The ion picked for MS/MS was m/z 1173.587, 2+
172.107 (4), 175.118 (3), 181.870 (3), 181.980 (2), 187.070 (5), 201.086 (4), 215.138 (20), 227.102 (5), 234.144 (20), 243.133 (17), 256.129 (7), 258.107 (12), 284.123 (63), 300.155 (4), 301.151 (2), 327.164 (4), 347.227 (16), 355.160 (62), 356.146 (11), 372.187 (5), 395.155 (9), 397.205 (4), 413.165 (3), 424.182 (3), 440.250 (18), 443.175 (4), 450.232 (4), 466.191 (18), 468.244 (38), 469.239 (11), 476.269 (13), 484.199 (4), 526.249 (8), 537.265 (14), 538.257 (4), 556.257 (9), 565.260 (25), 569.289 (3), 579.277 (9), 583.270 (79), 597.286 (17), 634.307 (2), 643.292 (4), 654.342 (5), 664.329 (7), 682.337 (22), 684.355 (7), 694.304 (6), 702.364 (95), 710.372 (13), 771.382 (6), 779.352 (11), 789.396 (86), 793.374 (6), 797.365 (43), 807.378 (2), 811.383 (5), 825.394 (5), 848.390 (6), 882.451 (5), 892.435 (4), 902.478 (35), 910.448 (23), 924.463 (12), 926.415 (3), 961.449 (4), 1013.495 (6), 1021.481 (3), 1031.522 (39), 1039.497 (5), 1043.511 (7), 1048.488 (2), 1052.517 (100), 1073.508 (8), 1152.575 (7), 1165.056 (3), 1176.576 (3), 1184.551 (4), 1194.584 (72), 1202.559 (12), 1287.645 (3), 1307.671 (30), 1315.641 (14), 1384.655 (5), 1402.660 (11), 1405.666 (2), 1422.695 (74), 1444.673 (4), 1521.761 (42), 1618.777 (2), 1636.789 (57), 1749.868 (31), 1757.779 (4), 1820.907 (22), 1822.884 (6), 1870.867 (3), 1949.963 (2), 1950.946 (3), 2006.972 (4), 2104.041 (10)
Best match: no confident match

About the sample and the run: The specimen is from Phormidium sp. OSCR. Cell pellets lysed in SDT buffer with bead beating and heating; FASP tryptic digestion; nanoLC on 50 cm PepMap C18 column, 260 min gradient, Q Exactive Plus Orbitrap; 13C/12C of peptides by Calis-p. Conditions of this sample: material: cell pellet; treatment: 13C-bicarbonate (2% 13C); setting: stirred photobioreactor, 16:8 h light:dark. Digested with trypsin. Precursors were fragmented using HCD.